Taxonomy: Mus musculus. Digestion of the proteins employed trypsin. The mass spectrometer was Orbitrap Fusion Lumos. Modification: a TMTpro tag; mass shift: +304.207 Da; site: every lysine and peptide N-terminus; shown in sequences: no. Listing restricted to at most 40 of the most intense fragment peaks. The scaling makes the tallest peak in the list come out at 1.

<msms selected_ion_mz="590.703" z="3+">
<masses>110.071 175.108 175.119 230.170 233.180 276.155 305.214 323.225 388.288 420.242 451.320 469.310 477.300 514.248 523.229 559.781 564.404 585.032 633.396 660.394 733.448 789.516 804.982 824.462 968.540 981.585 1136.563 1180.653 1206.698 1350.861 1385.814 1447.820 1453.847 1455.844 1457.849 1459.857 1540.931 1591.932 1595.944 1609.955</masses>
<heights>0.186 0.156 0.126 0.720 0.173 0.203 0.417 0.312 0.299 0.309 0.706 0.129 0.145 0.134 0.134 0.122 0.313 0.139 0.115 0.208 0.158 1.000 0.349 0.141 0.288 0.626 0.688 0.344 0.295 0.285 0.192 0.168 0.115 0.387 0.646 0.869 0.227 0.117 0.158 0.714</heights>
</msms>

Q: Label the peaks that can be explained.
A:
305.214,whole tag
420.242,b1
451.320,y1
564.404,y2
585.032,precursor-NH3+++
660.394,b6++
789.516,y4
981.585,b3
1206.698,b5
1350.861,y6

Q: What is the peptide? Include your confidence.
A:
- DKEPQLK (probable)

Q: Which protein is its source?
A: Triadin (Trdn, E9Q9K5), residues 482 to 488.

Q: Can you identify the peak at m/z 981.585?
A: The peak at m/z 981.585 belongs to b3, i.e. the first 3 residues (DKE), charge 1+.

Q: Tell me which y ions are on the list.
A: y1, y2, y4 and y6.

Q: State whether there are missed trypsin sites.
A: Missed sites: 1, after K2.